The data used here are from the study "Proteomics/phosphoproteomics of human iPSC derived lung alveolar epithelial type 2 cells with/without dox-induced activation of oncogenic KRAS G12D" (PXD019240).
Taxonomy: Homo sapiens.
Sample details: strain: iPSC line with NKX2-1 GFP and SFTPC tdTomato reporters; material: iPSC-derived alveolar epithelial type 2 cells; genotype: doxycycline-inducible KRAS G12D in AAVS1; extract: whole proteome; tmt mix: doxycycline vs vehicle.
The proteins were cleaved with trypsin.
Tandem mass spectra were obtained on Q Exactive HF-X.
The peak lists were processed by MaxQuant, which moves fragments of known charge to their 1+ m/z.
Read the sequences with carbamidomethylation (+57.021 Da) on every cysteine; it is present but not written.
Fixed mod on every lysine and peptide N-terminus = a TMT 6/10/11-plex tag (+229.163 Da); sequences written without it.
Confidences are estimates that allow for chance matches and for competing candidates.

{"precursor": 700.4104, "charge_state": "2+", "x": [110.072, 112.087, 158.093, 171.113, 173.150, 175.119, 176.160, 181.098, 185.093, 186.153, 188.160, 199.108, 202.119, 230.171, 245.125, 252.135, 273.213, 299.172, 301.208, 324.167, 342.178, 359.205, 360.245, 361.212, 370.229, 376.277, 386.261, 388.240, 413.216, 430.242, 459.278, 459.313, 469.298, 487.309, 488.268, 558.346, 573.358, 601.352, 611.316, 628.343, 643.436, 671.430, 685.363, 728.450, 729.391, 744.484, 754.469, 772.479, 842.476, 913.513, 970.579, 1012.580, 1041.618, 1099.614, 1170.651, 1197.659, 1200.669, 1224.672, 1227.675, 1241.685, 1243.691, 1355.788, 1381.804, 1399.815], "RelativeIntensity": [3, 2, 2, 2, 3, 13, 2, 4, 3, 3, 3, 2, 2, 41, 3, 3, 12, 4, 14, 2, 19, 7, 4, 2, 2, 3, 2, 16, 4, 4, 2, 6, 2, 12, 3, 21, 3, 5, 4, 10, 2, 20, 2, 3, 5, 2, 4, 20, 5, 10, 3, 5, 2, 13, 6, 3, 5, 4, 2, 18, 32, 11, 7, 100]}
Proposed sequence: ASVALTPTAPSR
Estimated confidence: 99%
Elemental formula: C58[13C]4H107N16[15N]O19; Mass error: +2.1 ppm; Cleavages seen: 9 of 11; Precursor neutral mass: 1398.806 Da; Order not fixed by the main ion series: P7-T8, P10-S11
Interpreted peaks: {"175.119": "y1+ +R", "359.205": "y3+ +PS", "430.242": "y4+ +A", "628.343": "y6+ +PT", "729.391": "y7+ +T", "842.476": "y8+ +L", "913.513": "y9+ +A", "1012.580": "y10+ +V", "1099.614": "y11+ +S", "301.208": "b1+ +A", "388.240": "b2+ +S", "487.309": "b3+ +V", "558.346": "b4+ +A", "671.430": "b5+ +L", "772.479": "b6+ +T", "970.579": "b8+ +PT", "1041.618": "b9+ +A", "158.093": "y1-NH3+", "245.125": "y2-NH3+", "342.178": "y3-NH3+", "413.216": "y4-NH3+", "611.316": "y6-NH3+", "370.229": "b2-H2O+", "469.298": "b3-H2O+", "754.469": "b6-H2O+", "273.213": "a1+", "360.245": "a2+", "459.313": "a3+", "643.436": "a5+", "744.484": "a6+", "1399.815": "precursor+", "171.113": "internal VA", "181.098": "internal TP-H2O", "185.093": "internal PS", "199.108": "internal TP", "112.087": "Imm-R-NH3", "230.171": "whole tag"}